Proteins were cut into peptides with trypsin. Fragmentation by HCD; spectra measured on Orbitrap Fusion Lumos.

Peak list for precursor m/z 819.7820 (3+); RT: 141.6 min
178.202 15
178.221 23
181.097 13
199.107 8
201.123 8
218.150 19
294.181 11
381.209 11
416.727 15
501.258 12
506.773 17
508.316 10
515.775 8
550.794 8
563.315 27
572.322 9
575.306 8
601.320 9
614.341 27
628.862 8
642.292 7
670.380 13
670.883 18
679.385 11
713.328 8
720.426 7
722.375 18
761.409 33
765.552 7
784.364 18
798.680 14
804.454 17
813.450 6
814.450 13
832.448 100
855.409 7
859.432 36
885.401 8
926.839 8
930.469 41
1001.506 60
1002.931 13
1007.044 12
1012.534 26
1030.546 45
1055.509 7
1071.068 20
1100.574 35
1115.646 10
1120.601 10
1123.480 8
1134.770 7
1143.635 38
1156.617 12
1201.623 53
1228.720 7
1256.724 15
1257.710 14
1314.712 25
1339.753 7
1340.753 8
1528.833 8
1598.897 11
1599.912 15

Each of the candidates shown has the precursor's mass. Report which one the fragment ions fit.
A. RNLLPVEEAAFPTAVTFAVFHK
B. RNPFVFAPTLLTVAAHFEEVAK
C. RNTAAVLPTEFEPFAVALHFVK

B
b and y ion matches: 1 for A, 29 for B and 1 for C.

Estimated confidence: high
Identified fragments:
| m/z | ion |
|---|---|
| 218.150 | y2 |
| 575.306 | y5 |
| 722.375 | y6 |
| 859.432 | y7 |
| 930.469 | y8 |
| 1001.506 | y9 |
| 501.258 | y9^2+ |
| 1100.574 | y10 |
| 550.794 | y10^2+ |
| 1201.623 | y11 |
| 601.320 | y11^2+ |
| 1314.712 | y12 |
| 1528.833 | y14 |
| 813.450 | y15^2+ |
| 614.341 | b5 |
| 761.409 | b6 |
| 381.209 | b6^2+ |
| 832.448 | b7 |
| 416.727 | b7^2+ |
| 1030.546 | b9 |
| 515.775 | b9^2+ |
| 1143.635 | b10 |
| 572.322 | b10^2+ |
| 1256.724 | b11 |
| 628.862 | b11^2+ |
| 679.385 | b12^2+ |
| 1598.897 | b15 |
| 1071.068 | b19^2+ |
| 1120.601 | b20^2+ |
| 201.123 | y2-NH3 |
| 804.454 | y15-H2O^2+ |
| 1012.534 | b9-H2O |
| 506.773 | b9-H2O^2+ |
| 563.315 | b10-H2O^2+ |
| 1339.753 | b12-H2O |
| 1340.753 | b12-NH3 |
| 670.380 | b12-H2O^2+ |
| 670.883 | b12-NH3^2+ |
| 1228.720 | a11 |
| 181.097 | internal PT-H2O |
| 199.107 | internal PT |
| 1599.912 | b15 isotope |